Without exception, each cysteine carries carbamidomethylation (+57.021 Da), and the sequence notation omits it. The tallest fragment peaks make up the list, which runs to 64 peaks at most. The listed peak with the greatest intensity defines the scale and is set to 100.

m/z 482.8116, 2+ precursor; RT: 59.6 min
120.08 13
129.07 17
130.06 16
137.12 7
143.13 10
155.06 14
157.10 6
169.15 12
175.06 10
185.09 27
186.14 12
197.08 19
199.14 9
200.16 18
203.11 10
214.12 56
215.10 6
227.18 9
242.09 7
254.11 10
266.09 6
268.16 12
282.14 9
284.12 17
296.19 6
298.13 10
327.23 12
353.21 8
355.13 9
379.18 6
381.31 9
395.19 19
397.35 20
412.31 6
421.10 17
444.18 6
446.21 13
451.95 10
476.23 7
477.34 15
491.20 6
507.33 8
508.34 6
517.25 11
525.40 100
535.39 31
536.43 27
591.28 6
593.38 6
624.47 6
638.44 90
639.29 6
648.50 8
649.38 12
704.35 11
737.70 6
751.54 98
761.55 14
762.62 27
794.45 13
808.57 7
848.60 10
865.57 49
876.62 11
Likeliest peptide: VNLLQIVR[+10.0083]
Match confidence: 99%
Other candidates: none close
Modifications: a heavy SILAC label on R8
Theoretical neutral mass: 963.6105 Da
Mass error: -1.9 ppm
Share of listed intensity explained: 47%
Cleavages seen: 7 of 7
From protein: NADH dehydrogenase [ubiquinone] 1 beta subcomplex subunit 1 (NDUFB1, O75438)
Organism: Homo sapiens
Order not shown by the fragments: none
Assignments: y1 at 185.09, b2-17 at 197.08, b2 at 214.12, y2 at 284.12, b3 at 327.23, y3 at 397.35, a4 at 412.31, y4-18 at 507.33, y4 at 525.40, y5 at 638.44, y5 isotope at 639.29, y6 at 751.54, y7 at 865.57

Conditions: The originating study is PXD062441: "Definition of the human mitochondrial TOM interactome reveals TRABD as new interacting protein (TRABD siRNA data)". The origin of the sample is Homo sapiens. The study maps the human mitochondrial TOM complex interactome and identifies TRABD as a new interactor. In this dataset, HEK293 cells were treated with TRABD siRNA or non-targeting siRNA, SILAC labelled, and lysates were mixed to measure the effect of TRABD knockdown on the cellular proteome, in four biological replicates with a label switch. Recorded for this sample: strain: HEK293 Flp-In T-REx; material: whole cell lysate; medium: SILAC DMEM high glucose with 10% dialyzed FBS; time: 72 h after siRNA transfection; silac mix: TRABD siRNA versus non-targeting siRNA. The proteins underwent trypsin digestion. Fragmentation by HCD; spectra measured on Orbitrap Ascend. Fragment masses are of low resolution, good to about 0.5 m/z.